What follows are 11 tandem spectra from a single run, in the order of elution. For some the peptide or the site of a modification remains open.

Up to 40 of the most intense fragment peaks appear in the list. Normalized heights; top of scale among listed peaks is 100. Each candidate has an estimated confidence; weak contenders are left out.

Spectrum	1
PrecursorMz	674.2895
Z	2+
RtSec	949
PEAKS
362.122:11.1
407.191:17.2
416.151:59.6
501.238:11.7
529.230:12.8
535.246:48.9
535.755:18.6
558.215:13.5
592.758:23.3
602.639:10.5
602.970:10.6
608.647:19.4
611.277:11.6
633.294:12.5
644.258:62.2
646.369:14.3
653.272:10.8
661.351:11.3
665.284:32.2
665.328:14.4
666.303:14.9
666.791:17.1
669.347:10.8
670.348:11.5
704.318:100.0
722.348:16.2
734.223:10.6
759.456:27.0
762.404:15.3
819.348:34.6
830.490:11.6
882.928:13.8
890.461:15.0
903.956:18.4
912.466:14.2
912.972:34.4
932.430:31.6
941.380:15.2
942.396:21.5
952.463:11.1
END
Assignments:
* 407.191 = y3
* 704.318 = y6
* 819.348 = y7
* 932.430 = y8
* 535.246 = y9++
* 592.758 = y10++
* 416.151 = b3
* 529.230 = b4
* 644.258 = b5
* 941.380 = b8
* 501.238 = a4
* 665.284 = p-H2O++
* 558.215 = int(PAEME)
Candidate peptides:
* YDHLDPAEMEK (very high)
Error: -12.5 ppm
Bond coverage: 6 of 10
Order not shown by the fragments: P6-E8, M9-K11

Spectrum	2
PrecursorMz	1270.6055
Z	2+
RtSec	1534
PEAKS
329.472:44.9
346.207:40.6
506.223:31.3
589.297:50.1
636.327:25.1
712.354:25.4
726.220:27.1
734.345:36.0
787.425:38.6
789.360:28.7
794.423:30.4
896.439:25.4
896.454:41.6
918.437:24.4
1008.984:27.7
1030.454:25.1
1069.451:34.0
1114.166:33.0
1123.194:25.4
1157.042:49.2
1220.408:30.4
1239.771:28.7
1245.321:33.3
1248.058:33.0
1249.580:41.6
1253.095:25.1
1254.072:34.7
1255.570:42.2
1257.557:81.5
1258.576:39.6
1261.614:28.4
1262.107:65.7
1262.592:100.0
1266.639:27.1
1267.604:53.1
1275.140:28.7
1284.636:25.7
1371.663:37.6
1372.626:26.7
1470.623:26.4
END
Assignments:
* 346.207 = y3
* 589.297 = y5
* 789.360 = y7
* 1257.557 = y11
* 1157.042 = y20++
* 794.423 = b7-H2O
* 896.454 = b8-NH3
* 1266.639 = b11-NH3
* 1261.614 = p-H2O++
* 1262.107 = p-NH3++
Candidate peptides:
* QVQLNQTTEQLPDQQAEDQQAK (low)

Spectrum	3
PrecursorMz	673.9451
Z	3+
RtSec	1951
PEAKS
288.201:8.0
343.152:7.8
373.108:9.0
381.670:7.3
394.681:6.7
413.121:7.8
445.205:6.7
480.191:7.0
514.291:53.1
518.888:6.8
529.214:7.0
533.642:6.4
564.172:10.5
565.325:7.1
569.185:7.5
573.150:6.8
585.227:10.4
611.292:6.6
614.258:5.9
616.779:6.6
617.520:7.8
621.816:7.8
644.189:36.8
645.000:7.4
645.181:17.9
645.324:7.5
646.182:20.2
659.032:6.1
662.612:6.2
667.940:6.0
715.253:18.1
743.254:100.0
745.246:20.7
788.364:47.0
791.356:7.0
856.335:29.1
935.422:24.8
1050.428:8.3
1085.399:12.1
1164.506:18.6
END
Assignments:
* 288.201 = y2
* 514.291 = y4
* 788.364 = y6
* 394.681 = y6++
* 935.422 = y7
* 1164.506 = y9
* 413.121 = b3
* 573.150 = b4
* 644.189 = b5
* 743.254 = b6
* 856.335 = b7
* 1085.399 = b9
* 667.940 = p-H2O+++
Candidate peptides:
* C(cam)HDC(cam)AVINDFNC(cam)PEIR (very high)
Error: -13.0 ppm
Bond coverage: 9 of 15
Order not shown by the fragments: C1-D3, N8-D9, N11-C12, P13-E14, I15-R16

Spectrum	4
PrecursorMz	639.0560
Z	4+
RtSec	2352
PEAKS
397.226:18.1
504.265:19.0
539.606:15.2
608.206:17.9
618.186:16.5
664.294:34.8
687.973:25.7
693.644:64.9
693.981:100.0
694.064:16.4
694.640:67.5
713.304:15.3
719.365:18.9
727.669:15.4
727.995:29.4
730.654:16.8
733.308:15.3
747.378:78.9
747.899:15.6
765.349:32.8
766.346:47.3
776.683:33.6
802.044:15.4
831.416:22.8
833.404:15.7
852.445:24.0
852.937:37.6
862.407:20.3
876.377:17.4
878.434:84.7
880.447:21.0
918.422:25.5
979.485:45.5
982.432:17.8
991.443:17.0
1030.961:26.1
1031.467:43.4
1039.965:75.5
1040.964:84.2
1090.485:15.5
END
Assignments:
* 504.265 = y4
* 664.294 = y5
* 765.349 = y6
* 878.434 = y7
* 979.485 = y8
* 862.407 = y14++
* 991.443 = y16++
* 1039.965 = y17++
* 693.644 = y17+++
* 1090.485 = y18++
* 918.422 = y15-NH3++
* 982.432 = y16-H2O++
* 1030.961 = y17-H2O++
* 1031.467 = y17-NH3++
* 713.304 = int(PEENKD)
* 693.981 = y17+++ iso1
Candidate peptides:
* ILFTPEENKDYSHTLTC(cam)VTER (high)
Error: -10.5 ppm
Bond coverage: 9 of 20
Order not shown by the fragments: I1-F3, N8-H13, V18-R21

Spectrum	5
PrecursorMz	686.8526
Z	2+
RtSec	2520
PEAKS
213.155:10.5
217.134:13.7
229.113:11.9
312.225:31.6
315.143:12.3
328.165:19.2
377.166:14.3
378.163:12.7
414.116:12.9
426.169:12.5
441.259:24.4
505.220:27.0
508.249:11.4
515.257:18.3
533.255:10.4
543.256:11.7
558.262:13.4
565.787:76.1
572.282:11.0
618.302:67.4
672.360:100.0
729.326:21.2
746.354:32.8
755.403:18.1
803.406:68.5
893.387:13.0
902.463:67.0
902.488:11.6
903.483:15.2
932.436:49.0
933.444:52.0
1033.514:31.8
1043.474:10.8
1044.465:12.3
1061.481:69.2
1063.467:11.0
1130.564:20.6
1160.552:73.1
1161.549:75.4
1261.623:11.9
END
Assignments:
* 377.166 = y3
* 505.220 = y4
* 618.302 = y5
* 746.354 = y6
* 932.436 = y7
* 1061.481 = y8
* 1160.552 = y9
* 213.155 = b2
* 312.225 = b3
* 755.403 = b6
* 729.326 = y6-NH3
* 1043.474 = y8-H2O
* 1044.465 = y8-NH3
* 933.444 = y7 iso1
* 1161.549 = y9 iso1
Candidate peptides:
* LVVEWQLQDDK (very high)
Error: -9.3 ppm
Bond coverage: 7 of 10
Order not shown by the fragments: L1-V2, D9-K11

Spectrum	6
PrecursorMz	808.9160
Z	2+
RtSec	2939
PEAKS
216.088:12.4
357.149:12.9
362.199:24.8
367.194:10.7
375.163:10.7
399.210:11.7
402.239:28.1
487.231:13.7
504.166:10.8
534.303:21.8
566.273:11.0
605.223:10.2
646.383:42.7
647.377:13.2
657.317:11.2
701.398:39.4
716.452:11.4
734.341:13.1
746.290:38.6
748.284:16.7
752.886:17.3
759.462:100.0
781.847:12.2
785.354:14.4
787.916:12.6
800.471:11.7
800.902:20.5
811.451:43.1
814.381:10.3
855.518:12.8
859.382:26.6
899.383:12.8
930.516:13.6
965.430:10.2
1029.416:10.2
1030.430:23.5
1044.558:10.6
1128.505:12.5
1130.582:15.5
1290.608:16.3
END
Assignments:
* 402.239 = y3
* 701.398 = y5
* 800.471 = y6
* 1130.582 = y9
* 1290.608 = y10
* 487.231 = b5
* 899.383 = b9-NH3
Candidate peptides:
* AALAC(cam)SNEVWILNR (high)
Error: +2.1 ppm
Bond coverage: 5 of 13
Order not shown by the fragments: A1-A4, S6-E8, W10-I11, L12-R14

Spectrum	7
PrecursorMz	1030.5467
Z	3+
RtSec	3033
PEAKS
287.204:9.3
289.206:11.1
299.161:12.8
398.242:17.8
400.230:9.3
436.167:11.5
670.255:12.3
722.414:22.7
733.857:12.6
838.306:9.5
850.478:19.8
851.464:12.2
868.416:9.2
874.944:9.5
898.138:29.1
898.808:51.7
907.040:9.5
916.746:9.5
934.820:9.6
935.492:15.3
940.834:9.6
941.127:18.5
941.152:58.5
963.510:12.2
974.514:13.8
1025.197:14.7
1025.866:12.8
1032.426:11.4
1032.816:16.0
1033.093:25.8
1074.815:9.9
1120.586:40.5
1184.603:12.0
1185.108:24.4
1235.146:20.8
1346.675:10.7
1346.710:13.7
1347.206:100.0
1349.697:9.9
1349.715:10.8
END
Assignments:
* 1120.586 = y21++
* 1184.603 = y22++
* 1346.710 = y26++
* 398.242 = b4
* 722.414 = b8
* 850.478 = b9
* 1185.108 = y22++ iso1
Candidate peptides:
* GLVQPGAVQPGLVQPGVDQHGLVQPDSLQR (low)

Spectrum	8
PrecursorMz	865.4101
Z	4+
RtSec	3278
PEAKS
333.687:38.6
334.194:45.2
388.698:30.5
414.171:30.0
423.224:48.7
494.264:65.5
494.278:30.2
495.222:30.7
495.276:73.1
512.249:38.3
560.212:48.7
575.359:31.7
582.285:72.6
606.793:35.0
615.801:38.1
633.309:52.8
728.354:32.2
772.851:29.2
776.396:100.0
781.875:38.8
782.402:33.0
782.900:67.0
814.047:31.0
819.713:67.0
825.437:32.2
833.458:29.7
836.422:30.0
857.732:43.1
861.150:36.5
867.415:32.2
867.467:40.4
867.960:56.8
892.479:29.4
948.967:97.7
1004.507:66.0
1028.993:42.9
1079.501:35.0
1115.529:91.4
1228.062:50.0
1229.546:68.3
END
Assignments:
* 948.967 = y17++
* 1028.993 = y18++
* 1079.501 = y19++
* 1228.062 = y22++
* 423.224 = b4
* 494.278 = b5
* 776.396 = b8
* 388.698 = b8++
* 1004.507 = b10
* 615.801 = b12++
* 781.875 = b15++
* 606.793 = b12-H2O++
* 772.851 = b15-H2O++
* 861.150 = p-NH3++++
Candidate peptides:
* AHTLAPGQIDPEATC(cam)PAC(cam)SLDVGHQVSMLVQR (low)

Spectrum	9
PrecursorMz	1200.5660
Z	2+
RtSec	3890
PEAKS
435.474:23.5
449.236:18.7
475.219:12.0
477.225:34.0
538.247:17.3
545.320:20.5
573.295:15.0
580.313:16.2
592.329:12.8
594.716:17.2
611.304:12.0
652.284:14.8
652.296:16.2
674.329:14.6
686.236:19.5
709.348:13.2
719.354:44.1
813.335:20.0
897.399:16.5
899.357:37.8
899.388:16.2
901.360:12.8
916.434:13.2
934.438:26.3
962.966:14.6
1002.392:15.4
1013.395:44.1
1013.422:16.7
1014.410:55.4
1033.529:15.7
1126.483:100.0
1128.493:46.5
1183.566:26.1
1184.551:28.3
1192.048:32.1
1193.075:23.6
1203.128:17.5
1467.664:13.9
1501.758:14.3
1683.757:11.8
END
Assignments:
* 652.296 = y5
* 899.357 = y7
* 1013.395 = y8
* 1126.483 = y9
* 477.225 = b4
* 719.354 = b6
* 934.438 = b8
* 1501.758 = b13
* 897.399 = y15-NH3++
* 916.434 = b8-H2O
* 449.236 = a4
* 1192.048 = p-NH3++
Candidate peptides:
* EIYALENTLQVLNSC(cam)NNNYK (high)
Error: -10.5 ppm
Bond coverage: 7 of 19
Order not shown by the fragments: E1-A4, L5-E6, N7-T8, L9-V11, S14-C15, N16-K20

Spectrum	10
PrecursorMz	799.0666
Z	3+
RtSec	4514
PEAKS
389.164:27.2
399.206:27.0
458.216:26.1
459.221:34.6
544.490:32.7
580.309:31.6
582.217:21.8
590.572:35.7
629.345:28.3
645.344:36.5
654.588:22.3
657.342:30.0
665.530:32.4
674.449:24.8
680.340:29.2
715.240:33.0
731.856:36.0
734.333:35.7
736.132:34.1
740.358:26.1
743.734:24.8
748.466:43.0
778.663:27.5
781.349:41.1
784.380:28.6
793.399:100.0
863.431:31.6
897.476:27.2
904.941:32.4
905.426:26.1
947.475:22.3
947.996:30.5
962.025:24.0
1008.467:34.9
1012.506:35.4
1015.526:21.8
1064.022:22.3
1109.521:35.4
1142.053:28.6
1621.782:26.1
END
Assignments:
* 399.206 = y3
* 645.344 = y5
* 1008.467 = y8
* 1109.521 = y9
* 740.358 = y12++
* 947.475 = y16++
* 731.856 = y12-NH3++
* 793.399 = p-NH3+++
* 389.164 = int(SATE)
* 458.216 = int(LSQE)
Candidate peptides:
* ISATETILSQELTDFTFVSHR (high)
Error: -12.0 ppm
Bond coverage: 6 of 20
Order not shown by the fragments: I1-E5, T6-S9, Q10-L12, D14-T16, F17-V18, S19-R21

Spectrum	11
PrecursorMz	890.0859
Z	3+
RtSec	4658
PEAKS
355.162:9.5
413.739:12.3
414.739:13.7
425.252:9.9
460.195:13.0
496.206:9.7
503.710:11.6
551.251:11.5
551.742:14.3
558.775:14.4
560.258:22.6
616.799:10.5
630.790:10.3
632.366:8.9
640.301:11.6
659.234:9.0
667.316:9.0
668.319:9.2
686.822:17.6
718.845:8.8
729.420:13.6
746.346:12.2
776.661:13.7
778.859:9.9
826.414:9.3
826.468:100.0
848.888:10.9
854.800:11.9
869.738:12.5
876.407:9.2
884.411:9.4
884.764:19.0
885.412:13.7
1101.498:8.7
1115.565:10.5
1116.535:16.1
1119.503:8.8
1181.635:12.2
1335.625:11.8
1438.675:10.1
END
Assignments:
* 632.366 = y6
* 729.420 = y7
* 826.468 = y8
* 413.739 = y8++
* 1115.565 = y10
* 1335.625 = y12
* 668.319 = y12++
* 718.845 = y13++
* 659.234 = b6
* 460.195 = b8++
* 503.710 = b9++
* 1119.503 = b10
* 560.258 = b10++
* 616.799 = b11++
* 667.316 = b12++
* 630.790 = y11-H2O++
* 1101.498 = b10-H2O
* 551.251 = b10-H2O++
* 686.822 = b13-H2O++
* 884.411 = p-NH3+++
Candidate peptides:
* HGGEDYIFSLLTGYC(cam)EPPTGVSLR (high)
Error: -10.5 ppm
Bond coverage: 10 of 23
Order not shown by the fragments: H1-Y6, I7-F8, G13-Y14, C15-E16, T19-R24

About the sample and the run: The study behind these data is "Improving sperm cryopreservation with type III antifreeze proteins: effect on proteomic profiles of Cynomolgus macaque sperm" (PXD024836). Recorded for this sample: organism: Macaca fascicularis; material: sperm. The proteins were cleaved with trypsin. Mass spectrometer: timsTOF Pro.